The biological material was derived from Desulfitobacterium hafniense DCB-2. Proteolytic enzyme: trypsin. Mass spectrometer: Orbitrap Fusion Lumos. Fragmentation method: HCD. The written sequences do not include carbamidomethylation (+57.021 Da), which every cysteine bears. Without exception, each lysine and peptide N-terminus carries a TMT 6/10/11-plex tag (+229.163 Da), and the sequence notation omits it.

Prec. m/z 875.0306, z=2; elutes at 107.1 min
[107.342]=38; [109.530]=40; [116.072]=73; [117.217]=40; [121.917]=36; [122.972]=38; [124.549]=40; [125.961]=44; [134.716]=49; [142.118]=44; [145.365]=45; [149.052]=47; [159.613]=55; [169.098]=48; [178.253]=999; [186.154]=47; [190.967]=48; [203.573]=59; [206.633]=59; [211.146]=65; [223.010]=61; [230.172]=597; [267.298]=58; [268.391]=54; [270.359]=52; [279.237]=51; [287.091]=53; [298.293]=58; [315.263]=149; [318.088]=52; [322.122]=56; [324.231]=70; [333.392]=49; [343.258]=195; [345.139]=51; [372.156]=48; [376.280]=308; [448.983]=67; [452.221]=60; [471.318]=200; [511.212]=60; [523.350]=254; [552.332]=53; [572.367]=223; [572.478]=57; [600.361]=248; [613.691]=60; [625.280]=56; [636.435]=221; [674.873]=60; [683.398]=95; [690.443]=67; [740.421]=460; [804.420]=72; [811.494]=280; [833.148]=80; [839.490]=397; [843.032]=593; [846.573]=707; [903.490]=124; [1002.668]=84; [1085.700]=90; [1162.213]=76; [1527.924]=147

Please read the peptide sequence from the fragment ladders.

The neutral mass is 1748.047 Da for the 2+ precursor at m/z 875.0306.

The y ions, taken from the C-terminus, build up from water plus a proton (19.018):
y1 376.280: +357.262 = K(+229.16)
y2 523.350: +147.070 = F
y3 636.435: +113.085 = L/I
y5 846.573: +210.138 = possibly L/I + P (order not shown)
y? 1002.668: +156.095 = possibly R, or G + V (order not shown)
Remainder from the last y ion to MH+: 746.39 = a stretch that the mass alone does not identify

b-ion ladder, read starting at the N-terminus, from a single proton (1.007):
b1 343.258: +342.251 = L/I with the terminal +229.16
b2 471.318: +128.060 = Q
b3 600.361: +129.043 = E
b5 804.420: +204.059 = possibly G + M(+15.99) (order not shown)
b6 903.490: +99.070 = V

Given the precursor mass, the b ion at 600.361 and the y ion at 1002.668 break bonds that are 147.03 apart: M(+15.99)
Given the precursor mass, the b ion at 804.420 and the y ion at 1002.668 break bonds that are 57.03 apart: G

Combined: LQEM[Oxidation]GV[210.138 Da]LFK. These steps give only the mass of each gap. Read L as L or I.

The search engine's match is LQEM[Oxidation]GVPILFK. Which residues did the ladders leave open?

210.138 = PI (calculated 210.137)
Its calculated mass is 1748.031 Da, and the precursor gives 1748.047.

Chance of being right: 0.99
Annotation:
846.573 → y5+
230.172 → whole tag
843.032 → precursor-CH4SO++
740.421 → b5-CH4SO+
839.490 → b6-CH4SO+
376.280 → y1+
523.350 → y2+
600.361 → b3+
572.367 → a3+
636.435 → y3+
471.318 → b2+
343.258 → b1+
315.263 → a1+
903.490 → b6+
683.398 → b4-CH4SO+
1085.700 → y8-CH4SO+
1002.668 → y7+
804.420 → b5+
324.231 → internal-PIL